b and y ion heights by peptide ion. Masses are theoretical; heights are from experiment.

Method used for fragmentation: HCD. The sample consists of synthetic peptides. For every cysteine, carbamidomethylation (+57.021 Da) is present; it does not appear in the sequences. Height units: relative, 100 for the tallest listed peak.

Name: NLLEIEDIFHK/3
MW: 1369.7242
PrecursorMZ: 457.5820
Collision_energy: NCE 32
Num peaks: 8
147.113 48 y1
284.172 79 y2
431.240 81 y3
451.243 52 y7^2
659.351 55 y5
788.394 81 y6
901.478 100 y7
1030.520 45 y8

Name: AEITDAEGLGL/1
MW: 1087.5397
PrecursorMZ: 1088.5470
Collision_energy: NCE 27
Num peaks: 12
189.123 5 y2
201.087 14 b2
314.171 21 b3
415.219 11 b4
488.271 12 y5
530.246 31 b5
601.283 36 b6
730.325 48 b7
775.383 6 y8
787.347 100 b8
900.431 48 b9
957.452 21 b10

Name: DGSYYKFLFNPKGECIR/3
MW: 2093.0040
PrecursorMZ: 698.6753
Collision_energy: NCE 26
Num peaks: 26
173.056 7 b2
175.119 18 y1
260.088 17 b3
381.700 6 y6^2
423.151 11 b4
430.226 100 y7^2
448.234 5 y3
487.248 30 y8^2
560.782 20 y9^2
586.214 11 b5
617.324 17 y10^2
618.290 5 b10^2
634.298 88 y5
690.858 81 y11^2
754.906 80 y12^2
762.393 10 y6
836.437 81 y13^2
859.445 42 y7
861.378 10 b7
917.969 21 y14^2
960.453 6 b16^2
961.485 5 y15^2
973.488 8 y8
974.462 19 b8
1121.530 13 b9
1235.573 13 b10

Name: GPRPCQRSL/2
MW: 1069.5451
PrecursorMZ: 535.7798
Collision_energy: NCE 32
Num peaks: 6
155.081 12 b2
219.134 15 y2
311.183 18 b3
426.716 28 b7^2
470.233 17 b8^2
760.377 100 y6

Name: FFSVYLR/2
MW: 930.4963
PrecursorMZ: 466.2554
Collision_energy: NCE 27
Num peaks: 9
175.119 3 y1
288.203 2 y2
295.144 12 b2
382.176 3 b3
392.721 1 y6^2
451.266 13 y3
550.335 10 y4
637.367 100 y5
784.435 17 y6

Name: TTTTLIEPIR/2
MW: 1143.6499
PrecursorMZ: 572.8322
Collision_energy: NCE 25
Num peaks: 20
175.119 8 y1
203.103 37 b2
288.203 1 y2
304.150 2 b3
314.195 1 y5^2
370.737 5 y6^2
385.256 24 y3
405.198 5 b4
421.261 1 y7^2
471.785 10 y8^2
514.298 49 y4
518.282 9 b5
522.308 1 y9^2
627.382 100 y5
631.366 3 b6
740.466 39 y6
760.409 1 b7
841.514 41 y7
942.562 56 y8
1043.609 1 y9

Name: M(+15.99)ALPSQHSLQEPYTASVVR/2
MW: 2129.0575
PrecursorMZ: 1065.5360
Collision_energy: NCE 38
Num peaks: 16
175.119 19 y1
219.080 36 b2
274.187 3 y2
332.164 30 b3
460.288 12 y4
531.325 7 y5
743.886 13 y13^2
892.489 100 y8
899.958 22 y16^2
956.500 7 y17^2
1021.531 31 y9
1149.590 28 y10
1262.674 26 y11
1349.706 46 y12
1486.765 19 y13
1798.908 7 y16

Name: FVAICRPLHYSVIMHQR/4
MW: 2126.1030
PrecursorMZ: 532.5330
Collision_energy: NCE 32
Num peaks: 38
175.119 10 y1
220.622 5 y3^2
247.144 34 b2
286.142 4 y4^2
303.178 10 y2
318.181 8 b3
342.684 5 y5^2
390.866 1 y9^3
392.218 3 y6^2
435.734 4 y7^2
440.236 25 y3
512.945 1 y12^3
517.266 12 y8^2
547.800 3 b9^2
566.289 9 y13^3
571.277 42 y4
585.795 9 y9^2
603.984 16 y14^3
627.663 100 y15^3
629.332 1 b10^2
660.685 16 y16^3
672.848 3 b11^2
684.361 40 y5
690.864 3 y11^2
722.382 2 b12^2
747.397 1 b6
768.914 3 y12^2
783.429 19 y6
844.444 1 b14^2
844.450 1 b7
848.930 18 y13^2
870.461 43 y7
905.472 4 y14^2
940.990 3 y15^2
957.534 1 b8
1033.525 20 y8
1170.584 1 y9
1380.720 1 y11

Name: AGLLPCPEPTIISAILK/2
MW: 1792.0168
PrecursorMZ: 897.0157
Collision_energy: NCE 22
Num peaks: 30
147.113 1 y1
242.150 16 b3
260.197 1 y2
355.234 14 b4
373.281 1 y3
444.318 1 y4
452.287 2 b5
531.350 1 y5
591.361 1 y11^2
612.317 6 b6
644.434 1 y6
671.376 1 y12^2
709.370 1 b7
719.902 100 y13^2
757.518 1 y7
776.444 10 y14^2
832.986 1 y15^2
838.413 1 b8
861.497 1 y16^2
955.619 2 y9
1036.513 1 b10
1084.661 1 y10
1149.597 1 b11
1181.714 11 y11
1341.745 2 y12
1349.713 1 b13
1420.750 1 b14
1438.797 28 y13
1533.834 1 b15
1646.919 1 b16

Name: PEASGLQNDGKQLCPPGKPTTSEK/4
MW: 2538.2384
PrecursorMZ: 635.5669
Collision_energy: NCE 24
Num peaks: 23
147.113 7 y1
227.103 38 b2
298.140 13 b3
521.282 27 y10^2
543.287 20 y15^3
555.277 7 b6
601.298 5 y11^2
619.644 4 y17^3
662.330 20 y18^3
662.336 20 y6
669.836 5 b13^2
683.336 5 b7
719.032 11 y20^3
721.869 9 y13^2
748.043 29 y21^3
771.722 100 y22^3
798.378 8 b15^2
798.385 8 b23^3
814.736 40 y23^3
912.406 6 b9
928.962 10 y17^2
944.505 7 y9
1041.557 11 y10

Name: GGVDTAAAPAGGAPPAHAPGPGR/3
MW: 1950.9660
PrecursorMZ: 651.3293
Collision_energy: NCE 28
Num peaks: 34
115.050 1 b2
214.119 4 b3
329.146 7 b4
329.193 1 y3
346.185 1 y7^2
386.215 1 y4
430.193 6 b5
478.757 43 y10^2
483.267 15 y5
501.230 4 b6
514.275 3 y11^2
542.786 2 y12^2
554.305 4 y6
571.297 10 y13^2
572.267 5 b7
606.815 3 y14^2
643.305 7 b8
655.342 100 y15^2
690.860 30 y16^2
691.363 17 y7
699.842 1 b17^2
726.379 24 y17^2
761.897 15 y18^2
762.401 7 y8
812.421 8 y19^2
859.453 7 y9
860.924 1 b21^2
869.935 6 y20^2
956.506 43 y10
1027.543 3 y11
1084.565 3 y12
1141.586 6 y13
1212.623 4 y14
1309.676 5 y15

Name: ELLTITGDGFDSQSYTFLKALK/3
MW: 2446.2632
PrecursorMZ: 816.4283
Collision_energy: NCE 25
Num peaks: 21
147.113 5 y1
243.134 42 b2
260.197 5 y2
331.234 6 y3
356.218 13 b3
457.266 12 b4
459.329 4 y4
570.350 3 b5
700.875 2 y12^2
774.409 5 y13^2
802.920 14 y14^2
820.529 3 y7
860.433 5 y15^2
888.944 44 y16^2
939.468 100 y17^2
996.010 36 y18^2
1046.533 50 y19^2
1047.536 25 b10
1094.544 4 b20^2
1103.076 18 y20^2
1285.715 4 y11

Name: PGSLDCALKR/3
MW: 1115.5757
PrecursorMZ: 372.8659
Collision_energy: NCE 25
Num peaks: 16
155.081 13 b2
175.119 17 y1
208.653 4 y3^2
242.114 5 b3
244.171 7 y4^2
303.214 8 y2
324.187 25 y5^2
381.700 15 y6^2
416.298 12 y3
438.242 14 y7^2
470.225 10 b5
481.758 25 y8^2
487.335 7 y4
510.269 100 y9^2
647.366 12 y5
762.393 18 y6